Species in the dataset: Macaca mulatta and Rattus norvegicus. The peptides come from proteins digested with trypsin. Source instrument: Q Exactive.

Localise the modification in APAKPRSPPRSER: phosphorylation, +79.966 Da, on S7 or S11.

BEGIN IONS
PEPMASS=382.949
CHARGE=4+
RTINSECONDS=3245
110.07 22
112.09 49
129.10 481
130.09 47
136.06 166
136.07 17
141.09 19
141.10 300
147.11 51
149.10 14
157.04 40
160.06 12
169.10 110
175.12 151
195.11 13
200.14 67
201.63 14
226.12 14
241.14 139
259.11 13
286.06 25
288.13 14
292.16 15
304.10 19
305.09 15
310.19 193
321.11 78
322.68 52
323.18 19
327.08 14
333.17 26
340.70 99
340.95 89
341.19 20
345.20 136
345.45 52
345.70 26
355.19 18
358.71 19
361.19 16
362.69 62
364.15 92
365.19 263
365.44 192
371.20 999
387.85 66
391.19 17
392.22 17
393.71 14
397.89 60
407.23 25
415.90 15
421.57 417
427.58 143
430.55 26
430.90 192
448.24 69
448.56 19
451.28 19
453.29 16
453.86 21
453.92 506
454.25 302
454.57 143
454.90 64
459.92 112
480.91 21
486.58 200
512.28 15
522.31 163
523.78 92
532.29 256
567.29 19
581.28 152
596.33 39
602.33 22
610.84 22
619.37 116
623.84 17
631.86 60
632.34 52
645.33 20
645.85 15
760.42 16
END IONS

The peptide is APAKPRS[+79.9663]PPRSER, with the modification on S7. Localization to S7 is in line with y5²⁺ at 322.68, y6²⁺ at 371.20 and y3 at 391.19; localization to S11 is not.

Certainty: 99%
Identified fragments: R-NH3 immonium at 112.09, a2 at 141.10, b2 at 169.10, y1 at 175.12, y5²⁺ at 322.68, int PRS-H2O at 323.18, int PRS at 341.19, b7-H3PO4²⁺ at 345.70, y6-NH3²⁺ at 362.69, y12⁴⁺ at 365.19, y12⁴⁺ iso1 at 365.44, y6²⁺ at 371.20, y9³⁺ at 387.85, y3 at 391.19, y10³⁺ at 430.55, y12³⁺ at 486.58, y9-H3PO4²⁺ at 532.29, y9²⁺ at 581.28, y10-H3PO4²⁺ at 596.33, y11-H3PO4²⁺ at 631.86, y10²⁺ at 645.33